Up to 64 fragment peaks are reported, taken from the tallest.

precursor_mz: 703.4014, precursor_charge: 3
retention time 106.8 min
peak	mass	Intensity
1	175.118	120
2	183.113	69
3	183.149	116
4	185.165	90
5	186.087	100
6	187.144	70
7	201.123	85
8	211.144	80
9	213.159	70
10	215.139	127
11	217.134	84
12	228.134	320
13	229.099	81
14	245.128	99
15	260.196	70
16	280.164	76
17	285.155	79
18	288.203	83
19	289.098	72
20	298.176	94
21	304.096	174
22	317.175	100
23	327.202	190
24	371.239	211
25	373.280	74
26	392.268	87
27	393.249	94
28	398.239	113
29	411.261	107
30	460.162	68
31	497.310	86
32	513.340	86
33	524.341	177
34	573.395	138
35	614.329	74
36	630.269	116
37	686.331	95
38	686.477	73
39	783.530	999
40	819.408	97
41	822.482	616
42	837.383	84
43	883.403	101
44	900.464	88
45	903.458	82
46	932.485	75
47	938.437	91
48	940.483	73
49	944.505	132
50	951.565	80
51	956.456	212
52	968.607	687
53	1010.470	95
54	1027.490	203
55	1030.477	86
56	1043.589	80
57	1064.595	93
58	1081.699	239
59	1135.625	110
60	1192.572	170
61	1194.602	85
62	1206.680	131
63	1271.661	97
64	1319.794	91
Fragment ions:
| m/z | ion |
|---|---|
| 260.196 | y2 |
| 373.280 | y3 |
| 187.144 | y3++ |
| 573.395 | y5 |
| 686.477 | y6 |
| 783.530 | y7 |
| 392.268 | y7++ |
| 968.607 | y9 |
| 1081.699 | y10 |
| 228.134 | b2 |
| 327.202 | b3 |
| 398.239 | b4 |
| 497.310 | b5 |
| 956.456 | b10 |
| 1027.490 | b11 |
| 938.437 | b10-H2O |
| 1010.470 | b11-NH3 |
| 183.113 | int LS-H2O |
| 183.149 | int PL-CO |
| 186.087 | int AN |
| 201.123 | int LS |
| 211.144 | int PL |
| 280.164 | int PLS-H2O |
| 285.155 | int NVA |
| 289.098 | int C[Carbamidomethyl]GA |
| 298.176 | int PLS |
| 411.261 | int PLSL |
| 524.341 | int PLSLL |
Candidate: LNVAVC[Carbamidomethyl]GANGAIGQPLSLLLK (prob. 99%)
Modified residues: carbamidomethylation on C6
Formula: C93H162N26O27S
Matched intensity: 54%
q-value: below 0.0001
Neutral mass: 2107.182 Da
Order taken from the database: L1-N2, C6-G10, G13-Q14, S17-L18, L20-K21

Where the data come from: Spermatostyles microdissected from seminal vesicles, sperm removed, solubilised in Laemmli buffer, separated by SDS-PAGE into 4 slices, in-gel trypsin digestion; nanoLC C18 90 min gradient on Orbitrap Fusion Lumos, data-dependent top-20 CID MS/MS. Sample conditions: organism: Cuerna striata; material: spermatostyles (pooled from several males); extract: SDS-PAGE gel slice, in-gel tryptic digest; fraction: gel slice 4. Digestion protease: trypsin. Instrument used: Orbitrap Fusion Lumos.